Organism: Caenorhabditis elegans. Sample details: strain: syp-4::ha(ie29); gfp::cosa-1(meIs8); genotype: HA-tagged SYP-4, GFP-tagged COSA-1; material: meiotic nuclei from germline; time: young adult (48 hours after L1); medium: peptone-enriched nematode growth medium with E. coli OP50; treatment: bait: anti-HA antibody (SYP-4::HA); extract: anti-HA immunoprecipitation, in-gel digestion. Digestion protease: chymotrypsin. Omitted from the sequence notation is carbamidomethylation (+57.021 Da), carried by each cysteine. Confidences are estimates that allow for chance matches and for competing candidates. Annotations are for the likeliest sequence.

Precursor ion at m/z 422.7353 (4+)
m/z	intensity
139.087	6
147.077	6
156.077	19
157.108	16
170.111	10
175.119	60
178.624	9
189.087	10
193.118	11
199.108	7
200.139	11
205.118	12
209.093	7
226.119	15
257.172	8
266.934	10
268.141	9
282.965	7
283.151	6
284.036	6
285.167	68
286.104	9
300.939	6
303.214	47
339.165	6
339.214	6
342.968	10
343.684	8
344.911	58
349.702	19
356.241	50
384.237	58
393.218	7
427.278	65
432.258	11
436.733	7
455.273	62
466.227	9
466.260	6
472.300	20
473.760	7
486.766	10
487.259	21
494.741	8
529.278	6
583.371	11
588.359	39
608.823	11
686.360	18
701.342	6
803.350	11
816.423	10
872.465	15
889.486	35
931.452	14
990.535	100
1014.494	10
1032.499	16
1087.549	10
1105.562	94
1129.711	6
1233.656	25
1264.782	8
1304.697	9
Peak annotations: 175.119 [y1], 303.214 [y2], 432.258 [y3], 588.359 [y4], 889.486 [y7], 990.535 [y8], 1105.562 [y9], 1233.656 [y10], 1304.697 [y11], 285.167 [b2], 384.237 [b3], 455.273 [b4], 583.371 [b5], 349.702 [b6²⁺], 157.108 [y1-H2O], 686.360 [y5-NH3], 343.684 [y5-NH3²⁺], 393.218 [y6-NH3²⁺], 872.465 [y7-NH3], 436.733 [y7-NH3²⁺], 486.766 [y8-H2O²⁺], 487.259 [y8-NH3²⁺], 1087.549 [y9-H2O], 608.823 [y10-NH3²⁺], 268.141 [b2-NH3], 257.172 [a2], 356.241 [a3], 427.278 [a4], 189.087 [int(TS)], 200.139 [int(AK)], 529.278 [int(DREK)]
Assignment: RQVAKDTSVDREKR (confidence 99%)
PTMs: none | Elemental formula: C68H122N26O24 | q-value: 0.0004 | Protein: tRNA (guanine(26)-N(2))-dimethyltransferase (trm-1, Q23270) | Residues: 442-455 | Species: Caenorhabditis elegans | Neutral mass: 1686.912 Da